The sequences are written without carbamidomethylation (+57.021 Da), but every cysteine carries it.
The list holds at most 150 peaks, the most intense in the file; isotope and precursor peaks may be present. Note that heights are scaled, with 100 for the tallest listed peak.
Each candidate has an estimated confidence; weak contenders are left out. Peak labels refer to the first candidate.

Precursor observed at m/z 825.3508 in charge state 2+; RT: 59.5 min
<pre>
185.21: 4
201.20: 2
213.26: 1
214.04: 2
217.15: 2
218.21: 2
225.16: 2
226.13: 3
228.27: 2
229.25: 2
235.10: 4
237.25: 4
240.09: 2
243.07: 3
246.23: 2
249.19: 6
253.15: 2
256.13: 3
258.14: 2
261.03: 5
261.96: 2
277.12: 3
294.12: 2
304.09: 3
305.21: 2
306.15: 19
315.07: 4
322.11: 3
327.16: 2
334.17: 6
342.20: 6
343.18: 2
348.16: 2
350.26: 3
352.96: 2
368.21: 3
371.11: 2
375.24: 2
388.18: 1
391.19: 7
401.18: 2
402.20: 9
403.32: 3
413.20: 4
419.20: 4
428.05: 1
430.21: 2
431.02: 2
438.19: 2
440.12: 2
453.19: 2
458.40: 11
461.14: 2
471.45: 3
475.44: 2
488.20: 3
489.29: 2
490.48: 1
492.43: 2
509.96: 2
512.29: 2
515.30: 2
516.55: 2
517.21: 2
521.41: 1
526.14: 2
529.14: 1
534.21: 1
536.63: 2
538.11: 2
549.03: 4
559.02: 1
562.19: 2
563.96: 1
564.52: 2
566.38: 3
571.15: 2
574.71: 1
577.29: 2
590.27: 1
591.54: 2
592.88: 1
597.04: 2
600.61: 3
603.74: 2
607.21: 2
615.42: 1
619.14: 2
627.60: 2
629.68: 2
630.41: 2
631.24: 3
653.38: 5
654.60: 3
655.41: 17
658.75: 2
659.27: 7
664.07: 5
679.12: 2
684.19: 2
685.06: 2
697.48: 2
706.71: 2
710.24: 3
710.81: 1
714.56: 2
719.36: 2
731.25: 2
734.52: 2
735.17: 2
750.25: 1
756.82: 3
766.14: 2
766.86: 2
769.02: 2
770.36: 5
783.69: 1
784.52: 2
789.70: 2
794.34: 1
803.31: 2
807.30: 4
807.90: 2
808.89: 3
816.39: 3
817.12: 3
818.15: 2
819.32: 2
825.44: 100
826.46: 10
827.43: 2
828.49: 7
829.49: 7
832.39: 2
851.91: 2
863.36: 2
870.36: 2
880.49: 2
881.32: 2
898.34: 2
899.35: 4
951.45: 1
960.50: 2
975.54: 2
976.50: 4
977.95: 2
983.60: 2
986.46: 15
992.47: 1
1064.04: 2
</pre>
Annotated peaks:
- 334.17: y(3)
- 655.41: y(6)
- 770.36: y(7)
- 899.35: y(8)
- 986.46: y(9)
- 306.15: b(3)
- 419.20: b(4)
- 880.49: b(8)
- 453.19: y(4)-H2O
- 515.30: b(5)-H2O
- 863.36: b(8)-NH3
- 816.39: precursor-H2O 2+
Call: AAYLNMSEDPSHPSM - 99%
Modifications: none | Elemental formula: C69H104N18O25S2 | Monoisotopic mass: 1648.6861 Da | Backbone bonds with an ion: 7 of 14 | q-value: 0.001 | Observed mass: 1648.687 Da | Specificity: one end was not made by the enzyme | Order taken from the database: A1-Y3, N5-M6, P10-H12, P13-M15

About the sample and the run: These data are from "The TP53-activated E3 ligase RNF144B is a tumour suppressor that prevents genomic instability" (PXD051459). The biological source of the sample is Mus musculus. The sample: material: oncogene-expressing (E1A, HRas G12V) mouse embryonic fibroblasts; genotype: Rnf144b knockdown (shRNA); medium: DMEM with 10% FBS. Digestion enzyme: trypsin. The instrument was Orbitrap Eclipse, and the fragmentation method was HCD. Low-resolution MS/MS; allow 0.5 m/z on fragment masses.